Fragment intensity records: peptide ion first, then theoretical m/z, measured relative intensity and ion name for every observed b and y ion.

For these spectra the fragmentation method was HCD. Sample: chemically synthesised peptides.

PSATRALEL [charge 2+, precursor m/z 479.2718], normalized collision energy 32
132.10 90 y1
185.09 100 b2
257.14 10 b5 2+
292.66 40 b6 2+
349.20 50 b7 2+
413.72 100 b8 2+
513.28 20 b5
584.32 40 b6
601.37 30 y5
697.40 90 b7
702.41 90 y6
773.45 380 y7
826.44 130 b8
860.48 999 y8

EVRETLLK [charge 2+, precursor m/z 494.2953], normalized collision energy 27
147.11 999 y1
260.20 370 y2
308.16 20 b5 2+
364.70 50 b6 2+
373.28 30 y3
380.24 20 y6 2+
385.22 30 b3
421.24 20 b7 2+
429.77 919 y7 2+
474.33 90 y4
514.26 70 b4
603.37 30 y5
615.31 150 b5
728.39 759 b6
759.47 20 y6
841.48 849 b7

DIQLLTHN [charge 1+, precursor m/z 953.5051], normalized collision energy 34
229.12 200 b2
270.12 709 y2
357.18 999 b3
371.17 480 y3
470.26 470 b4
484.25 160 y4
583.34 100 b5
597.34 90 y5
684.39 70 b6
725.39 20 y6
821.45 40 b7
838.48 20 y7

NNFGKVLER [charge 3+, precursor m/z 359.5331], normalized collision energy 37
175.12 999 y1
209.13 30 y3 2+
229.09 50 b2
304.16 579 y2
322.71 30 y5 2+
351.22 80 y6 2+
417.25 849 y3
424.75 20 y7 2+
516.31 819 y4
644.41 70 y5
701.43 190 y6

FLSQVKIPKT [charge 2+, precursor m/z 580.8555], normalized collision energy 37
120.07 290 y1
248.16 320 y2
261.16 809 b2
345.21 999 y3
348.19 100 b3
450.78 160 y8 2+
458.30 170 y4
476.25 140 b4
575.32 140 b5
586.39 210 y5
685.46 190 y6
813.52 80 y7
816.50 290 b7
900.55 529 y8

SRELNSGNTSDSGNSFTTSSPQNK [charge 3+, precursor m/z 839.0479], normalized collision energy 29
261.16 150 y2
480.23 90 b9 2+
486.27 999 y4
573.30 360 y5
600.31 190 b5
624.78 70 b12 2+
660.33 360 y6
687.34 100 b6
744.36 250 b7
753.82 260 b15 2+
761.38 589 y7
827.36 90 b16 2+
858.41 260 b8
862.43 759 y8
959.45 220 b9
1009.49 400 y9
1046.49 180 b10
1096.53 180 y10
1161.51 300 b11
1210.57 110 y11
1305.57 120 b13
1354.62 80 y13
1419.61 110 b14

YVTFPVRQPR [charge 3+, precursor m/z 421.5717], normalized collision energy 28
263.14 50 b2
376.73 80 y6 2+
450.26 70 y7 2+
500.79 999 y8 2+
550.32 220 y9 2+

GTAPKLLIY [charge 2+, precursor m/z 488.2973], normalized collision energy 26
159.08 70 b2
182.08 999 y1
295.17 140 y2
341.22 40 b7 2+
373.74 140 y6 2+
397.76 10 b8 2+
409.26 70 y7 2+
568.35 70 b6
649.43 20 y5
681.43 719 b7
746.48 370 y6
794.51 699 b8
817.52 130 y7